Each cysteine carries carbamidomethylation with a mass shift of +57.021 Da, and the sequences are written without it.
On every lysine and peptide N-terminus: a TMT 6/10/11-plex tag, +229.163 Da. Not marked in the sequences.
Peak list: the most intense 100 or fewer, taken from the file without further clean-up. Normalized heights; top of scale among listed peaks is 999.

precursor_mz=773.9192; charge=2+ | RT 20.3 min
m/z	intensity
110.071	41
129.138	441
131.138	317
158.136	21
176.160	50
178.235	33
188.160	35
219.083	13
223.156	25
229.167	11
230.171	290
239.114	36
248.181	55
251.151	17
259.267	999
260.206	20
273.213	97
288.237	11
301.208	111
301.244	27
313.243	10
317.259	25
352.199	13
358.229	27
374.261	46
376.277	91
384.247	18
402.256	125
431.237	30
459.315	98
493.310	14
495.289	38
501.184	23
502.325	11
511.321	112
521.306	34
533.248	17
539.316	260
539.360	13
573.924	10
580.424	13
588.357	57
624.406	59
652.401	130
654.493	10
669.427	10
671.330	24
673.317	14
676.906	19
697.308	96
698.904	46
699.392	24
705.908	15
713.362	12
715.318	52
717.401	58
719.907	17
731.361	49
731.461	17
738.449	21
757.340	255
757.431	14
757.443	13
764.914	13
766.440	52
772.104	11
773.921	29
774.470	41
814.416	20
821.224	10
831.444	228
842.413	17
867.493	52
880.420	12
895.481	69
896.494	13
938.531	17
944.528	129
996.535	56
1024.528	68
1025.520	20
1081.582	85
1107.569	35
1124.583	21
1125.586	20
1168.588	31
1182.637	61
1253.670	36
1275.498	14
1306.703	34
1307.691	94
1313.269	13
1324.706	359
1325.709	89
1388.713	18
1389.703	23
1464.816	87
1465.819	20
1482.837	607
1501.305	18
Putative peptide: ATHINEEM(ox)K
Assignment confidence: confident
Mods: oxidation on M8
Theoretical neutral mass: 1545.8227 Da
Precursor mass error: +0.8 ppm
Backbone bonds with an ion: 8 of 8
From protein: Bifunctional malic/malolactic enzyme (ytsJ, O34962)
Position in protein: 333-341
Protein's organism: Bacillus subtilis
Peak identities: tag reporter 129.138; tag reporter 131.138; tag ion 230.171; b3 539.316; y5-64 831.444; b4 652.401; y6-64 944.528; b2 402.256; a3 511.321; b1 301.208; y2-64 459.315; a1 273.213; y1 376.277; y7-64 1081.582; b6 895.481; b7 1024.528; y8-64 1182.637; a4 624.406; y4-64 717.401; y3-64 588.357; a7 996.535; a6 867.493; b5 766.440; a2 374.261; immonium H 110.071; b8-64 1107.569; b3-18 521.306; precursor^2 773.921; a5 738.449; b2-18 384.247; THI internal 352.199; precursor-18^2 764.914

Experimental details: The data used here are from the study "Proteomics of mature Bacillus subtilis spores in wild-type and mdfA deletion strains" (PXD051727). In terms of species, the sample is from Bacillus subtilis PY79. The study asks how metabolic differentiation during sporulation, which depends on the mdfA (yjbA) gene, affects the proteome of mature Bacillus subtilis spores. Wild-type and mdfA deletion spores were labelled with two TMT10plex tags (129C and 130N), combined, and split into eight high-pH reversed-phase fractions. Experimental condition: strain: PY79; material: mature spores; extract: high pH reversed-phase peptide fraction; fraction: 2. Proteins were cut into peptides with trypsin. Tandem mass spectra were obtained on Orbitrap Fusion.